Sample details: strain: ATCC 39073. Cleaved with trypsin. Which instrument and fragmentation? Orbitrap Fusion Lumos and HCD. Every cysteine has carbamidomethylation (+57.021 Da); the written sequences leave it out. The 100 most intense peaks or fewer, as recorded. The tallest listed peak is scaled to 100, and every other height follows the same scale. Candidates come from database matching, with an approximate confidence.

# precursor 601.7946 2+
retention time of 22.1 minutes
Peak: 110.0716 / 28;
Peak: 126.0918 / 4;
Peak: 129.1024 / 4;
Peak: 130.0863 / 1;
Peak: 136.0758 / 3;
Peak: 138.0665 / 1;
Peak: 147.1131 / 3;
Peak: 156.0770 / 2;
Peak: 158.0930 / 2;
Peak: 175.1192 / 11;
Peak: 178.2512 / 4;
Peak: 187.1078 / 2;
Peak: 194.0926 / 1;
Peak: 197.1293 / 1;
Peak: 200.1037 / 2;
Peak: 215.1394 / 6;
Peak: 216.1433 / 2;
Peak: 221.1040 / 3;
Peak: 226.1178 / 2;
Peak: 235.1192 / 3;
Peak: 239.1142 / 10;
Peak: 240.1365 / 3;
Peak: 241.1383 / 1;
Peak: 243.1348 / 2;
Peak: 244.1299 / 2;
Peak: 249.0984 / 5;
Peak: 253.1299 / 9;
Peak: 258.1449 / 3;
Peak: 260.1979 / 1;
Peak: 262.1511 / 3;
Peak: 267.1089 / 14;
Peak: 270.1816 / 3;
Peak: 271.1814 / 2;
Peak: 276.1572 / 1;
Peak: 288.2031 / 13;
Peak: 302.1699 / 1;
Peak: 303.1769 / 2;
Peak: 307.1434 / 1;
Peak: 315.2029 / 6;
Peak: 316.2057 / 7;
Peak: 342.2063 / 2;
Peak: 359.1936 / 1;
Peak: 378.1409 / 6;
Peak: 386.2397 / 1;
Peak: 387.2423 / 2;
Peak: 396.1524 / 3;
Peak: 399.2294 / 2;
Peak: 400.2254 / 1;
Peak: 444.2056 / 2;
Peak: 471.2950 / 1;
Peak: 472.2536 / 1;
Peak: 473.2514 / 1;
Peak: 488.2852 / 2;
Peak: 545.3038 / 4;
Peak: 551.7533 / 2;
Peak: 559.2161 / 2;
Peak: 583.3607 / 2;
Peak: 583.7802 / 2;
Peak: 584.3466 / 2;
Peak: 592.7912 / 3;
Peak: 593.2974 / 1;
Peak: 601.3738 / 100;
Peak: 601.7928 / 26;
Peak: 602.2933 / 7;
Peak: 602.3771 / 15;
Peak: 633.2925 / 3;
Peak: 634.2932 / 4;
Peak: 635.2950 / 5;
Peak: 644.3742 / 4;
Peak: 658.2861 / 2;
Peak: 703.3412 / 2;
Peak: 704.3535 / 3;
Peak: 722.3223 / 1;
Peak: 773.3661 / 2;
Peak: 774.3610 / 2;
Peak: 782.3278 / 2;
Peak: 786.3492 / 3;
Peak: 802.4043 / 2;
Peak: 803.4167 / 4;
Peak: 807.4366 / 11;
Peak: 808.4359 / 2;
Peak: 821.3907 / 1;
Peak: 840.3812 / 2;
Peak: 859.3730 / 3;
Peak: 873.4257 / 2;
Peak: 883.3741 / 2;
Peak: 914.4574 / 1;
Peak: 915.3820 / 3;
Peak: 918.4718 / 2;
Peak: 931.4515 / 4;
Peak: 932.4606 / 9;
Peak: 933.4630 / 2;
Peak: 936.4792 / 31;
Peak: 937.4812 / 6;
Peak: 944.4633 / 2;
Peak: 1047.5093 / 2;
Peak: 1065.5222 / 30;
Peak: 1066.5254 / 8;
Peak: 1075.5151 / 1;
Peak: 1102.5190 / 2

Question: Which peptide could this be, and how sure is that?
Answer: HEEYVQEIR 99%

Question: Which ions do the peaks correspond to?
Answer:
| m/z | ion |
|---|---|
| 175.12 | y1 |
| 288.20 | y2 |
| 545.30 | y4 |
| 644.37 | y5 |
| 807.44 | y6 |
| 936.48 | y7 |
| 1065.52 | y8 |
| 267.11 | b2 |
| 396.15 | b3 |
| 559.22 | b4 |
| 658.29 | b5 |
| 786.35 | b6 |
| 915.38 | b7 |
| 158.09 | y1-NH3 |
| 918.47 | y7-H2O |
| 1047.51 | y8-H2O |
| 249.10 | b2-H2O |
| 378.14 | b3-H2O |
| 239.11 | a2 |
| 592.79 | parent-H2O 2+ |
| 601.79 | parent 2+ |
| 215.14 | int EI-CO |
| 243.13 | int EI |
| 110.07 | imm(H) |
| 136.08 | imm(Y) |
| 593.30 | parent-H2O 2+ isotope |
| 602.29 | parent 2+ isotope |
| 808.44 | y6 isotope |
| 937.48 | y7 isotope |
| 1066.53 | y8 isotope |

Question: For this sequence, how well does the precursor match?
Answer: Computed m/z 601.7937, giving +1.6 ppm error.

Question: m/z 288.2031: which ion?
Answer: The ion y2 accounts for m/z 288.2031: the last 2 residues (IR), charge 1+.

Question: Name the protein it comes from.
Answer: endopeptidase La (Moth_0133, Q2RM67), residues 127 to 135 (shared; other genes: 1).

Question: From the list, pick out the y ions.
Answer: y1, y2, y4, y5, y6, y7 and y8.